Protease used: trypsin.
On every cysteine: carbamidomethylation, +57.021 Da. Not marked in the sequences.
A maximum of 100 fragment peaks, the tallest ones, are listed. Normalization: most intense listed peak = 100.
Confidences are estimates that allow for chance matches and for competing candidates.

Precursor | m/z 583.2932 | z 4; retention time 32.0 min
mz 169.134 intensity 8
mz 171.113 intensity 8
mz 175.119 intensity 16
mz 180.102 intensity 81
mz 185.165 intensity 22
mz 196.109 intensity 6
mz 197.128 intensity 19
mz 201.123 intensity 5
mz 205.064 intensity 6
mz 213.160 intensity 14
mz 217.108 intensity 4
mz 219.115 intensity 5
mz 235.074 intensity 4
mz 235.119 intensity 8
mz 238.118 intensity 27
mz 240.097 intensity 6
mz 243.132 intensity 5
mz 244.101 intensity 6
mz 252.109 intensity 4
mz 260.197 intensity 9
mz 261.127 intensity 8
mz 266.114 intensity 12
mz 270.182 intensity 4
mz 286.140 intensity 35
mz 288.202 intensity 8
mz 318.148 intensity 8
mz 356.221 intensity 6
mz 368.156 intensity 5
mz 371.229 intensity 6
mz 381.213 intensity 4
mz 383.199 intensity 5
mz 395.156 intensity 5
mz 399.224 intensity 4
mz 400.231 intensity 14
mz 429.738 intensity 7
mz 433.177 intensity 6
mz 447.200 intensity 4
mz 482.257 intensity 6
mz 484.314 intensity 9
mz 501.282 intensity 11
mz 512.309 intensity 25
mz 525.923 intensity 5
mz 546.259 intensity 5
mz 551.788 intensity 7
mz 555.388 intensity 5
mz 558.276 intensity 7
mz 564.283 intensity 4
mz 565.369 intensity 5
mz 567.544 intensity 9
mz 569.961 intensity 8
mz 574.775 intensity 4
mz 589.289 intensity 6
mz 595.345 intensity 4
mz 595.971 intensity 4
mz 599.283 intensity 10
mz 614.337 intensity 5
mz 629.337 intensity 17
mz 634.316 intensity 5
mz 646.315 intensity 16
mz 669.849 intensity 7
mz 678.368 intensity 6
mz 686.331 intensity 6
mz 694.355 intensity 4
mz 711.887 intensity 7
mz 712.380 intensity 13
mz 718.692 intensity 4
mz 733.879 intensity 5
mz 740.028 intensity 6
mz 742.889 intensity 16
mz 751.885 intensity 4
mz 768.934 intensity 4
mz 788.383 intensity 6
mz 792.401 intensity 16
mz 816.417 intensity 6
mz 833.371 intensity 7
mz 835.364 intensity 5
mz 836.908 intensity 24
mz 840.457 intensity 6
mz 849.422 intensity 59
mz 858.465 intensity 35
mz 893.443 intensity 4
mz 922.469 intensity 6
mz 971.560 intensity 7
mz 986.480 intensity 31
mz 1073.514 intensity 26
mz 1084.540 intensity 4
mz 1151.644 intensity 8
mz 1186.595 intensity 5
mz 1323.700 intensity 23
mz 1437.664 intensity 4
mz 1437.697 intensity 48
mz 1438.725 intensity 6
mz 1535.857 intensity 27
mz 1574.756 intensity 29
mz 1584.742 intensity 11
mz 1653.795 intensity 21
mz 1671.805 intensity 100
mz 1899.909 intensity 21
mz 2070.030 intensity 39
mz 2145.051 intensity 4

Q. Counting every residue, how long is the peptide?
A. Residues: 21.

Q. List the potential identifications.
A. LM[+15.9949]GLDLPHGGHLSHGYQTPQR
Posterior probability: 99%

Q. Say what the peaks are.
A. [(175.119, "y1"), (400.231, "y3"), (501.282, "y4"), (629.337, "y5"), (792.401, "y6"), (849.422, "y7"), (986.480, "y8"), (1073.514, "y9"), (1186.595, "y10"), (1437.697, "y13"), (1574.756, "y14"), (1671.805, "y15"), (1899.909, "y17"), (2070.030, "y19"), (261.127, "b2"), (318.148, "b3"), (546.259, "b5"), (1653.795, "y15-H2O"), (197.128, "b2-CH4SO"), (595.345, "b6-CH4SO"), (252.109, "HGG internal"), (286.140, "GLD internal"), (399.224, "GLDL internal"), (433.177, "M[+15.9949]GLD internal")]

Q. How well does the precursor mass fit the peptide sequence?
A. With a calculated m/z of 583.2919, the error comes to +2.2 ppm.

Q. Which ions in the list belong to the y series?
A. y1, y3, y4, y5, y6, y7, y8, y9, y10, y13, y14, y15, y17 and y19.